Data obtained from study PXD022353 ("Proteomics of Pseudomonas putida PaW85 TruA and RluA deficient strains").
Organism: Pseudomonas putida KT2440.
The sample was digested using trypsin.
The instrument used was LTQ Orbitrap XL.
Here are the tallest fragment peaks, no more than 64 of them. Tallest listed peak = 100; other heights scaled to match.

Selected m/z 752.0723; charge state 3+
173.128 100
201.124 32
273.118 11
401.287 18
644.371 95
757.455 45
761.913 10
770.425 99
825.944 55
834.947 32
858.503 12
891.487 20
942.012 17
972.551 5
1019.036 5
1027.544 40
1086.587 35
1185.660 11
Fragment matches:
173.128  a2
201.124  b2
273.118  internal GNT
401.287  y3
644.371  y6
757.455  y7
761.913  y14-NH3++
770.425  y14++
825.944  y15-H2O++
834.947  y15++
858.503  y8
891.487  y16++
942.012  y17++
972.551  y9
1019.036  y19-NH3++
1027.544  y19++
1086.587  y10
1185.660  y11
Assignment: SLGNTIEPEKVNNTLGADILR [very high, 99%]
Molecular formula: C96H164N28O34
Error: -0.6 ppm
Share of listed intensity explained: 100%
Cleavages seen: 12 of 20
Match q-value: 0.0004
From protein: Isoleucine--tRNA ligase (ileS, Q88Q92)
Residues: 612-632
Protein's organism: Pseudomonas putida